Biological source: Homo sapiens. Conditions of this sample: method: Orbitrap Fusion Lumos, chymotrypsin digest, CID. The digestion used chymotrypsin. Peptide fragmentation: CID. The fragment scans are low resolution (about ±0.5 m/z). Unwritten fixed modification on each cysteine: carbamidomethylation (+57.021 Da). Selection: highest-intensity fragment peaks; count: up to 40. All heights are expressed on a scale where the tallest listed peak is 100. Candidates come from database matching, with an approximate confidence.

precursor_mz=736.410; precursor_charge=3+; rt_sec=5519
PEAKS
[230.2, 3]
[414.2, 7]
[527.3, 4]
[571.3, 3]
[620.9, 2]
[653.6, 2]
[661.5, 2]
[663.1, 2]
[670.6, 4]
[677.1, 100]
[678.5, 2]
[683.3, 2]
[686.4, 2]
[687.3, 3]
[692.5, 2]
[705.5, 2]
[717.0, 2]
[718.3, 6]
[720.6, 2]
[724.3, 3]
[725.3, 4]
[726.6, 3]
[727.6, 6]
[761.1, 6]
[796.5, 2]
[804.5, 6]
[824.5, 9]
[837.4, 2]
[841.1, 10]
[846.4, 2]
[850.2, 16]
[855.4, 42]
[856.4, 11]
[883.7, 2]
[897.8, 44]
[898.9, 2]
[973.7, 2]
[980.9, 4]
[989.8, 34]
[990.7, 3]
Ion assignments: 230.2 y2 +PN | 414.2 y4 +PS | 527.3 y5 +L | 687.3 y6 +C | 855.4 y8 +PA | 796.5 b8 | 677.1 b13^2 | 761.1 b15^2 +PA | 841.1 b16^2 +C | 897.8 b17^2 +L | 989.8 b19^2 +PS | 837.4 y8-H2O | 856.4 y8 M+1
Peptide call: KLSSPAVITDKVIPACLPSPN
Posterior probability: 99%
Also possible: n/a
Modifications: only the fixed ones
Formula: C98H167N25O30S
Theoretical neutral mass: 2206.2031 Da
Intensity explained: 73%
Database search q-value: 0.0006
From protein: Plasminogen (PLG, P00747)
Location: 670-690
Observed mass: 2206.208 Da
Termini: one end was not made by the enzyme
Residues whose order the peaks leave open: K1-I8, T9-I13, P14-A15, P18-S19, P20-N21